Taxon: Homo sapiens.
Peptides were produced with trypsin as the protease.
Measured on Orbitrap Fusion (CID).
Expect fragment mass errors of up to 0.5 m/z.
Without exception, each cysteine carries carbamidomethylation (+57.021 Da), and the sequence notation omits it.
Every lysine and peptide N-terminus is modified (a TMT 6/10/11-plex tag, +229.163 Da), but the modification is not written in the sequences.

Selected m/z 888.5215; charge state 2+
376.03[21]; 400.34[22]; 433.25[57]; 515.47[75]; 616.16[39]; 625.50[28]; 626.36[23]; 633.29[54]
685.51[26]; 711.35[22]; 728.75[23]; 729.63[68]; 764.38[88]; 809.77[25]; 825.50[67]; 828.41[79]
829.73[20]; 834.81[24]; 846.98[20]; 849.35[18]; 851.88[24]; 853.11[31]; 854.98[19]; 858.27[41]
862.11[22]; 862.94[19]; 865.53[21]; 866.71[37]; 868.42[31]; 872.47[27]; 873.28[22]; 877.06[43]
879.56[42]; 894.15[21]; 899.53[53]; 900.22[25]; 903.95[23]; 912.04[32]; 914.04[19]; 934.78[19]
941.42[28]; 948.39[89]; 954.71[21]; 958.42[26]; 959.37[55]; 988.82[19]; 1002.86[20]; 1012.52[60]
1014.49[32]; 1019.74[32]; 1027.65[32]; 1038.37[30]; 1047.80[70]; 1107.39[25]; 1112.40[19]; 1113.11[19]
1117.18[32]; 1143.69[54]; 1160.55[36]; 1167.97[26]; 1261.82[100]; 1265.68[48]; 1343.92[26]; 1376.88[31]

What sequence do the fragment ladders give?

The 2+ precursor ion, m/z 888.5215, has neutral mass 1775.028 Da.

Start at 19.018 (water plus a proton) and follow the y series from the C-terminus:
y1 376.03: +357.01 = K(+229.16)
y2 433.25: +57.22 = G
y4 633.29: +200.04 = tentatively A + E, or L/I + S, or T + V, order unknown
y5 764.38: +131.09 = M
y7 948.39: +184.01 = tentatively A + L/I, or P + S, order unknown
y8 1047.80: +99.41 = V
y9 1160.55: +112.75 = L/I
y10 1261.82: +101.27 = T
y11 1376.88: +115.06 = D
Step from the final y ion to the whole peptide (MH+): 399.16 = tentatively A + V, or G + L/I, after taking off the terminal +229.16, order unknown

The b series is read from the N-terminus and starts from a proton (1.007):
b2 400.34: +399.33 = tentatively A + V, or G + L/I, after taking off the terminal +229.16, order unknown
b4 616.16: +215.82 = tentatively D + T, or E + S, order unknown
b6 828.41: +212.25 = tentatively D + P, or L/I + V, order unknown
b7 899.53: +71.12 = A
b8 1012.52: +112.99 = L/I
b9 1143.69: +131.17 = M
b11 1343.92: +200.23 = tentatively A + E, or L/I + S, or T + V, order unknown
Step from the last b ion to MH+ less water: 414.11 = tentatively G + K(+229.16), order unknown

Partial sequence: <399.33>DTLVALM<200.23>GK. L is written for L/I.

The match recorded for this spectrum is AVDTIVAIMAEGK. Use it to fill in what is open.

(tmt)-AV accounts for the 399.33 gap (calc. 399.268).
AE accounts for the 200.23 gap (calc. 200.080).
The whole peptide comes to 1775.027 Da, against 1775.028 measured.

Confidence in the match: secure
Fragment matches:
y1: 376.03
y2: 433.25
y4: 633.29
y5: 764.38
y7: 948.39
y8: 1047.80
y9: 1160.55
y10: 1261.82
y11: 1376.88
b2: 400.34
b4: 616.16
b6: 828.41
b7: 899.53
b8: 1012.52
b9: 1143.69
b11: 1343.92
b5-H2O: 711.35
b3 or y8-H2O^2: 515.47
b5 or y12-H2O^2: 729.63
precursor-H2O^2: 879.56